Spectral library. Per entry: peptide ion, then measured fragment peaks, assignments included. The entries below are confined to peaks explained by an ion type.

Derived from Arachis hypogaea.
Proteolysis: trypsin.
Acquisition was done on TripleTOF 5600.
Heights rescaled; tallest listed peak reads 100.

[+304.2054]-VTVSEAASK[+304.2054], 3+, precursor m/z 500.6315
891.517 27 <b6>
820.487 31 <b5>
802.449 27 <b5-H2O>
691.423 50 <b4>
680.426 28 <y4>
673.423 46 <b4-H2O>
604.398 51 <b3>
591.365 24 <y3-H2O>
586.389 41 <b3-H2O>
538.350 68 <y2>
505.324 43 <b2>
487.317 84 <b2-H2O>
451.326 100 <y1>
404.288 41 <b1>
376.291 25 <a1>
305.214 86 <whole tag>
Match confidence: very high, 99%

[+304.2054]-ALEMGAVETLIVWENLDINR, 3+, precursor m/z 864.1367
1319.708 8 <b10>
1301.709 9 <b10-H2O>
1271.652 10 <y10>
1206.631 12 <b9>
1188.621 37 <b9-H2O>
1158.589 9 <y9>
1105.590 9 <b8>
1059.509 37 <y8>
976.550 32 <b7>
877.483 100 <b6>
873.446 33 <y7>
806.434 49 <b5>
749.416 19 <b4>
744.400 23 <y6>
618.380 47 <b3>
517.282 18 <y4>
489.327 16 <b2>
402.248 60 <y3>
376.246 43 <b1>
272.132 11 <y2-NH3>
215.139 7 <int(TL)>
175.118 22 <y1>
159.091 23 <immonium W>
Match confidence: very high, 99%